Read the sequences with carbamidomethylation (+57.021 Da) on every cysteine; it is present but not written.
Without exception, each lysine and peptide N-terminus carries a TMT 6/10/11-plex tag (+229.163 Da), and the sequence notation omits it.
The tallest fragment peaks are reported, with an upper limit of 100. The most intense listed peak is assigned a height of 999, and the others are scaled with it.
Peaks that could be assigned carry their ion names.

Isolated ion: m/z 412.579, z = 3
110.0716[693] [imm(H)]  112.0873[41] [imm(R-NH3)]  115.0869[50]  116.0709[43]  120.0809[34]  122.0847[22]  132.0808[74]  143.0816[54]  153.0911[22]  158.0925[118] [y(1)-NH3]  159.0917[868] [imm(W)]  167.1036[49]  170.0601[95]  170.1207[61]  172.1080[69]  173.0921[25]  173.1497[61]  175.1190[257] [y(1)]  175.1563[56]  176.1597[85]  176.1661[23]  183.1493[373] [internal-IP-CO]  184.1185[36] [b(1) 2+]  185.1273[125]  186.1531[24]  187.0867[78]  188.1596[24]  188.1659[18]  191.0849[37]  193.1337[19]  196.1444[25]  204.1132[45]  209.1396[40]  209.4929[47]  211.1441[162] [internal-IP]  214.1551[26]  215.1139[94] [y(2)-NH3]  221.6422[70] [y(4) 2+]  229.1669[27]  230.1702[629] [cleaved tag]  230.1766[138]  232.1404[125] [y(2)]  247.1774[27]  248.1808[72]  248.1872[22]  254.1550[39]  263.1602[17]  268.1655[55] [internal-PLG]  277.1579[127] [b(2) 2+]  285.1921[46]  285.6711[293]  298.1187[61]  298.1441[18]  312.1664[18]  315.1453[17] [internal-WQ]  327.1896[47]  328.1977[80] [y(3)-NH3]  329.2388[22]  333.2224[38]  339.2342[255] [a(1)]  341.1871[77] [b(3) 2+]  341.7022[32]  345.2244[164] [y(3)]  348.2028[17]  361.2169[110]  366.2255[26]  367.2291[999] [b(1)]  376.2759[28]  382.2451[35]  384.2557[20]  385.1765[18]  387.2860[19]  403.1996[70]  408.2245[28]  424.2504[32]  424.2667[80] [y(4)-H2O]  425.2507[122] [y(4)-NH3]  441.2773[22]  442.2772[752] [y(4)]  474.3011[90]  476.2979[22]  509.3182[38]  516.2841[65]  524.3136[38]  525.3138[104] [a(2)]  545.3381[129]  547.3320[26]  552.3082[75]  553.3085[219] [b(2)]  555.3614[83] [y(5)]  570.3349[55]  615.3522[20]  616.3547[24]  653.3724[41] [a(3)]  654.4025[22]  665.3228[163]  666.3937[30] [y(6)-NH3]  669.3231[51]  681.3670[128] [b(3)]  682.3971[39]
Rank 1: HWQIPLGR [0.99]
Mods: only the fixed ones
Formula: C55[13C]4H91N16[15N]O12
Calculated monoisotopic mass: 1234.7138 Da
Intensity explained: 66%
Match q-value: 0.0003
Protein: Aromatic-L-amino-acid decarboxylase (DDC, P20711)
Protein's organism: Homo sapiens

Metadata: Sample: Homo sapiens. Experimental condition: run type: fraction series; material: cells; fraction: 8. Enzyme used for proteolysis: trypsin. Peptides were fragmented with HCD and the spectra were recorded on Q Exactive HF.